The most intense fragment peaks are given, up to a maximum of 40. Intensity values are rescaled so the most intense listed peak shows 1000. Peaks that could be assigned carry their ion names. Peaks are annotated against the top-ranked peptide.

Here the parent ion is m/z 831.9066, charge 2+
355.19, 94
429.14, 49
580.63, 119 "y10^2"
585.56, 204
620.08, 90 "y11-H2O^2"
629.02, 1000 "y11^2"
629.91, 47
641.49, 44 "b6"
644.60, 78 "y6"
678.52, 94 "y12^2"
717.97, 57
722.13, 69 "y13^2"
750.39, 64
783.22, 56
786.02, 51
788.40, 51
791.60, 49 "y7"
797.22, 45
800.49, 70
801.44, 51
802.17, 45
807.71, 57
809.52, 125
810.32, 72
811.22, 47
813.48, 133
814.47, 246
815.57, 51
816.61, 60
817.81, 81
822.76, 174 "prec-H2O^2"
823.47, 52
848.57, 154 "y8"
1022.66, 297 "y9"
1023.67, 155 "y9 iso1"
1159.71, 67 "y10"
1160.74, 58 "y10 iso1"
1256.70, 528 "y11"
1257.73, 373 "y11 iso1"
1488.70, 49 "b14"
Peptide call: YGSVPHC(pam)GFGLGLER
Match confidence: 0.90
Formula: C74H111N21O21S; Calculated monoisotopic mass: 1661.7984 Da; Precursor error: +0.1 ppm; Explained intensity: 65%; Cleavages seen: 9 of 14; Observed mass: 1661.799 Da; Order not shown by the fragments: Y1-G2, G10-E14

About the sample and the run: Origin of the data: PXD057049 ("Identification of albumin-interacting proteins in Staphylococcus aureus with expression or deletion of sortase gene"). Taxonomy: Staphylococcus aureus. Experimental condition: genotype: wild type; treatment: albumin bait; extract: albumin pull-down. Peptides were produced with trypsin as the protease. Recorded with CID fragmentation (instrument: LTQ Orbitrap Elite). The fragment scans are low resolution (about ±0.5 m/z).